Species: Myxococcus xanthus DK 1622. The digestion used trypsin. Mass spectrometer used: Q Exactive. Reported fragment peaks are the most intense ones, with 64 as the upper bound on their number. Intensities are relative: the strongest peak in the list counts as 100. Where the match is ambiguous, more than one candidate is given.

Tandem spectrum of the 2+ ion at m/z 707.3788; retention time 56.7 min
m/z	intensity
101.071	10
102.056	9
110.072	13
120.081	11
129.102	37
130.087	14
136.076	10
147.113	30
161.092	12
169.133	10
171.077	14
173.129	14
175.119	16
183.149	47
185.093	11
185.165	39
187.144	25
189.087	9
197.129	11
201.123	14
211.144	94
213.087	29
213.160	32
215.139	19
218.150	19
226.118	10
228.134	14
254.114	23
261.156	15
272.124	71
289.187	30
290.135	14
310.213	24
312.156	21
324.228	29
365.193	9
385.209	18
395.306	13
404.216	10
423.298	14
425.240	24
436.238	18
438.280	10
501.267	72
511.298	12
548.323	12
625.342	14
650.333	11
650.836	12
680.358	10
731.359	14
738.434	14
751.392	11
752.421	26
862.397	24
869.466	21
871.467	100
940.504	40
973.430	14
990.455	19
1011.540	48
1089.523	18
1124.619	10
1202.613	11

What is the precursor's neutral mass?
1412.743 Da. Working: subtract the proton mass 1.00728 from the m/z, then multiply by 2.

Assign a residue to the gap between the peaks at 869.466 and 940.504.
The gap equals 71.038 and corresponds to alanine (A), which has a residue mass of 71.037.

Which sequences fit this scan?
#1 STTLAAMINHINK, probability 99%

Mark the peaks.
272.124	b3-H2O
1011.540	y9
940.504	y8
129.102	y1-H2O
147.113	y1
869.466	y7
385.209	b4-H2O
261.156	y2
290.135	b3
625.342	y5
130.087	y1-NH3
171.077	b2-H2O
110.072	immonium H
161.092	a2
511.298	y4
1124.619	y10
189.087	b2
365.193	int. INH